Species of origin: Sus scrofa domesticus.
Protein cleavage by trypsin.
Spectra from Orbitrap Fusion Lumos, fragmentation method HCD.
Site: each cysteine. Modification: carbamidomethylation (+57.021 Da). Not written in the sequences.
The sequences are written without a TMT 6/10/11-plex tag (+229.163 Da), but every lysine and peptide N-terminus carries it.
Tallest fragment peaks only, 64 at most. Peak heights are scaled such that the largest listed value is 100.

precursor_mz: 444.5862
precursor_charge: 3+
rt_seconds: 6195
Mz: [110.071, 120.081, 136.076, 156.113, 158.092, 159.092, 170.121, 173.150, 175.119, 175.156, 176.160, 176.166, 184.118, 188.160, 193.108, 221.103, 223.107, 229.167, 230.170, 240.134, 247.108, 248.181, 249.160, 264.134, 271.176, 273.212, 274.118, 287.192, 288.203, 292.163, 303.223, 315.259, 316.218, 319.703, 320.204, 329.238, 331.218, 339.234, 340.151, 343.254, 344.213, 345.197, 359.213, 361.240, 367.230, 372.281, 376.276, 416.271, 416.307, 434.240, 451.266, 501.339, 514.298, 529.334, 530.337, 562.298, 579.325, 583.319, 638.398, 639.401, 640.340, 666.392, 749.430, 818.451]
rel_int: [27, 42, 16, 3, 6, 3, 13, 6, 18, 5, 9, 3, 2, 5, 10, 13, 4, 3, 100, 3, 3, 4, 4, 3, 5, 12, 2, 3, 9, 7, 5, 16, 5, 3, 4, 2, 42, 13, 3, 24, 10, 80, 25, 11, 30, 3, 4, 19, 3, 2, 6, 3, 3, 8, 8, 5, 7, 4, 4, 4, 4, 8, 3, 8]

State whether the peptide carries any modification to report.
Yes, specifically dehydration on S3.

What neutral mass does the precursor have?
The neutral mass is 1330.737 Da, from (m/z − 1.00728) × 3.

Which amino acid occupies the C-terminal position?
It is arginine (R).

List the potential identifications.
1) HFS[Dehydrated]GLQYLR, probability 90%

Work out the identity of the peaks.
110.071: Imm-H; 120.081: Imm-F; 136.076: Imm-Y; 158.092: y1-NH3; 175.119: y1; 184.118: b1^2; 230.170: intact tag; 240.134: S[Dehydrated]GL internal; 271.176: y2-NH3; 274.118: FS[Dehydrated]G internal; 288.203: y2; 292.163: b3^2; 339.234: a1; 367.230: b1; 434.240: y3-NH3; 451.266: y3; 514.298: b2; 562.298: y4-NH3; 579.325: y4; 583.319: b3; 640.340: b4; 749.430: y6; 818.451: y7

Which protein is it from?
Lumican (LUM, A0A8D1H059), residues 239 to 247; number of other genes with the same peptide: 2.

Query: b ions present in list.
b1, b2, b3 and b4.